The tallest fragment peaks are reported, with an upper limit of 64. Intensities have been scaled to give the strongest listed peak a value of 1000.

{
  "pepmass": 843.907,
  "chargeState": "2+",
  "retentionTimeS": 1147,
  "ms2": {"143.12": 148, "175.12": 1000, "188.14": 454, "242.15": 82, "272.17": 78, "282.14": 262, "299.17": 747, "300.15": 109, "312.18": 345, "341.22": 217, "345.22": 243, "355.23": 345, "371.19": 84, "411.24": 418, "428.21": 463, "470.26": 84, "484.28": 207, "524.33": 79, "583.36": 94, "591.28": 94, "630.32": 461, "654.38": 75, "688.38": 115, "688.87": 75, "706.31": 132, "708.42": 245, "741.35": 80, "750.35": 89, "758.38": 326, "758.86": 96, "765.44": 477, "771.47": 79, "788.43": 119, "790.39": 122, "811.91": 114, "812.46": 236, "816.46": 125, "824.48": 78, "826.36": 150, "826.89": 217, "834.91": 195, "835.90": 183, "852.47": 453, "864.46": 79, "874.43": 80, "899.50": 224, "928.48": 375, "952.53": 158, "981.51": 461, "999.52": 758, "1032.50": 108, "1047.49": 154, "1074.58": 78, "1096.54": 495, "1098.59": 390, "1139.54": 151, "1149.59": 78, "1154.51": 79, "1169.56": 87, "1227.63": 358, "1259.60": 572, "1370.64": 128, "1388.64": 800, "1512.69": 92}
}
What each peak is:
175.12 → y1 +R
312.18 → y2 +H
411.24 → y3 +V
524.33 → y4 +I
708.42 → y6 +PS
765.44 → y7 +G
852.47 → y8 +S
981.51 → y9 +E
1096.54 → y10 +D
1259.60 → y11 +Y
1388.64 → y12 +E
758.86 → y13²⁺ +Q
299.17 → b2 +(+42.01)-KQ
428.21 → b3 +E
591.28 → b4 +Y
706.31 → b5 +D
1512.69 → b13
1370.64 → y12-H2O
282.14 → b2-NH3
143.12 → a1
834.91 → precursor-H2O²⁺
Possible peptides:
#1 (+42.01)-KQEYDESGPSIVHR, 0.90
#2 K(+42.01)QEYDESGPSIVHR, 0.05
Modifications: acetylation on the N-terminus
Calculated monoisotopic mass: 1685.8009 Da
Intensity explained: 50%
Backbone bonds with an ion: 12 of 13
Measured neutral mass: 1685.799 Da

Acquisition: This sample is of Homo sapiens origin. A COFRADIC protocol is applied to enrich ubiquitinated peptides from a native human Jurkat cell lysate and map endogenous ubiquitination sites without tagged ubiquitin or remnant antibodies. A single lysate was processed and its COFRADIC fractions were analysed separately by LC-MS/MS. Sample details: run type: fraction series; strain: Jurkat; material: cell lysate; extract: ubiquitinated peptides (COFRADIC enrichment); method: Q Exactive. Spectra were acquired by HCD fragmentation.